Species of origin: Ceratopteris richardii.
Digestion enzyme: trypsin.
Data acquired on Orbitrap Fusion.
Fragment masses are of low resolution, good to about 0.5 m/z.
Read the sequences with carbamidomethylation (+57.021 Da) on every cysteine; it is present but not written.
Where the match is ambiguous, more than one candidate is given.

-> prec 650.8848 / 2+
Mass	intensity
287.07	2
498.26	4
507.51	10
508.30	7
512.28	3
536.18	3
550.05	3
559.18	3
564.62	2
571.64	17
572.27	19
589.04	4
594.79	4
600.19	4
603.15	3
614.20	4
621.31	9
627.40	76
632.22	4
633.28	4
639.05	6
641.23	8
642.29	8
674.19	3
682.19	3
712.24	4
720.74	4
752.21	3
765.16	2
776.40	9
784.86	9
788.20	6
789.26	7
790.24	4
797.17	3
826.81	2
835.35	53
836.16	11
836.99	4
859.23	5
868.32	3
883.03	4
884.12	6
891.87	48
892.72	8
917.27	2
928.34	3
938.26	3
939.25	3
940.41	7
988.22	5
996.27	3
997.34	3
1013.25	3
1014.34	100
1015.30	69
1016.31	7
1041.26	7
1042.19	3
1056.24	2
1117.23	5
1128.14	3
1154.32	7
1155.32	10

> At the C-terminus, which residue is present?
Residue: lysine (K).

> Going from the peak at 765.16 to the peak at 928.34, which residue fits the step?
Spacing 163.18 -> tyrosine (Y), residue mass 163.06.

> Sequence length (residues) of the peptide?
A total of 12 residues.

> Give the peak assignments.
y4 (536.18); y7 +GPV (789.26); y8 +Q (917.27); y9 +P (1014.34); y9^2+ (507.51); y10^2+ +K (572.27); b3 +SAK (287.07); b8 (765.16); b9 +Y (928.34); b10 +L (1041.26); b11 +L (1154.32); y7 isotope (790.24); y9 isotope (1015.30); b10 isotope (1042.19)

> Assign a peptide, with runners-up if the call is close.
SAKPQGPVYLLK
Reliability: very strong, 99%

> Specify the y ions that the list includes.
y4, y7, y8, y9 and y10.